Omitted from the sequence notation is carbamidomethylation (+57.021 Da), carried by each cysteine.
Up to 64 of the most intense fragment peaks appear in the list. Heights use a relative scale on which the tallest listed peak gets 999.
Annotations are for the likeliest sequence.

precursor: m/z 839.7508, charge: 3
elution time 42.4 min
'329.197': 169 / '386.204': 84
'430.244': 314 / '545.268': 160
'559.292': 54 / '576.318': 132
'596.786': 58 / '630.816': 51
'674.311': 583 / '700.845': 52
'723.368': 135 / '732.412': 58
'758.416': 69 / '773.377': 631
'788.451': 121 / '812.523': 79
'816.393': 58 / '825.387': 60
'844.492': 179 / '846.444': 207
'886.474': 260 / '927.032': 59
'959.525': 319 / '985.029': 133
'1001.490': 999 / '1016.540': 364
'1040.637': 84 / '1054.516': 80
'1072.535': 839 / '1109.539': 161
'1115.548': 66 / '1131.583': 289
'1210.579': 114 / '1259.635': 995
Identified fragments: [(329.197, "y3"), (430.244, "y4"), (545.268, "y5"), (674.311, "y6"), (773.377, "y7"), (886.474, "y8"), (1001.490, "y9"), (1072.535, "y10"), (576.318, "b5"), (732.412, "b7"), (846.444, "b8"), (959.525, "b9"), (1016.540, "b10"), (1131.583, "b11"), (1259.635, "b12"), (723.368, "b13^2"), (816.393, "b15^2"), (1054.516, "y10-18"), (559.292, "b5-17")]
ID: KGYNIVGNIGDQWADLVEDTPGR (secure)
Calculated monoisotopic mass: 2516.2296 Da | Error: +0.4 ppm | Share of listed intensity explained: 83% | Bonds covered: 15 of 22 | Residues the ladder does not order: K1-I5, V6-G7, P21-R23

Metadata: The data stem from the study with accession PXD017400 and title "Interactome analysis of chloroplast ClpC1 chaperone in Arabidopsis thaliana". Organism of origin: Arabidopsis thaliana. The sample: material: rosette leaf, StrepTactin affinity eluate. The digesting enzyme was trypsin. The spectra were recorded on Q Exactive.